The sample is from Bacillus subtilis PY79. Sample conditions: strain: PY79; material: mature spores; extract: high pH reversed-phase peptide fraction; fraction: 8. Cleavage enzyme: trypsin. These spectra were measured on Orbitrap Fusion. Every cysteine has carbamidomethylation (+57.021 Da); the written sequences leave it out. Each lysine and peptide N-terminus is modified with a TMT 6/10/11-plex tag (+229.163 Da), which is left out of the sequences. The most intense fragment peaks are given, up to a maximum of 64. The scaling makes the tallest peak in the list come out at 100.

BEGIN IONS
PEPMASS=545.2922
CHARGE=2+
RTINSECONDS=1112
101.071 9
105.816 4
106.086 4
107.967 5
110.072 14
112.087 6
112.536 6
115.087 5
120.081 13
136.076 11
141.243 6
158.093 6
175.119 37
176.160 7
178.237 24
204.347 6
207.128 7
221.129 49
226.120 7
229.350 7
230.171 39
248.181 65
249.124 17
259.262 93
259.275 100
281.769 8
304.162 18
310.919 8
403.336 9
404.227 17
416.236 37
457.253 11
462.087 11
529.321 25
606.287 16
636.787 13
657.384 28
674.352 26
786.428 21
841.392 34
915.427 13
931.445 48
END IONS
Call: ADIQEER
ID confidence: high, 98%
Other candidates: none
Molecular formula: C42[13C]4H77N12[15N]O17
Precursor mass error: +3.1 ppm
Bonds covered: 5 of 6
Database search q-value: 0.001
Source protein: Uncharacterized protein YtlQ (ytlQ, O34471)
Taxon: Bacillus subtilis
Observed mass: 1088.570 Da
Stretches of unproven order: A1-D2
Ions assigned:
* 230.171 = cleaved tag
* 175.119 = y1
* 416.236 = b2
* 657.384 = b4
* 674.352 = y5
* 529.321 = b3
* 786.428 = b5
* 304.162 = y2
* 101.071 = imm Q
* 112.087 = imm R-NH3
* 158.093 = y1-NH3